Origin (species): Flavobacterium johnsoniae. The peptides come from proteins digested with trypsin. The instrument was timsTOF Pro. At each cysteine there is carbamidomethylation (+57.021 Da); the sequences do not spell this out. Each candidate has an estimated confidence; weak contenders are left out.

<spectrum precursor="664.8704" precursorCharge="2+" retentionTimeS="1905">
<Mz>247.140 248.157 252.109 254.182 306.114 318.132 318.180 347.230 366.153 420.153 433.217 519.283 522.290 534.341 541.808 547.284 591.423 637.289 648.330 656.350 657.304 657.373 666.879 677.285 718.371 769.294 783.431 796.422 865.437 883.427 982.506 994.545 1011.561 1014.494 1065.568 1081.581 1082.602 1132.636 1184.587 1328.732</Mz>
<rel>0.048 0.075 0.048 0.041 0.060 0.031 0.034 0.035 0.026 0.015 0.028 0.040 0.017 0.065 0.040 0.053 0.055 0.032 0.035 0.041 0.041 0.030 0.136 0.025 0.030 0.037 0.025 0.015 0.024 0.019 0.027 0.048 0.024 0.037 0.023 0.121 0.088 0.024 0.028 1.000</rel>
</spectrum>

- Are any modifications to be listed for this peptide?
  Negative.

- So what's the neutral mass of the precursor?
  1327.726 Da = 2 × (m/z − 1.00728).

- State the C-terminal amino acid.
  Residue: lysine (K).

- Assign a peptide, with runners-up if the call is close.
  - FVANHNLSVVTK 0.99

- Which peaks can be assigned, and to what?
  247.140 [b2], 248.157 [y2], 318.180 [b3], 347.230 [y3], 366.153 [internal-NHN], 433.217 [b8-H2O++], 541.808 [y10++], 656.350 [precursor-NH3++], 796.422 [b7], 865.437 [b8-H2O], 883.427 [b8], 982.506 [b9], 994.545 [y9-NH3], 1011.561 [y9], 1065.568 [y10-NH3], 1081.581 [b10], 1082.602 [y10], 1328.732 [precursor]

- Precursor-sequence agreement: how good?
  The mass error is +1.1 ppm, as the calculated m/z is 664.8697.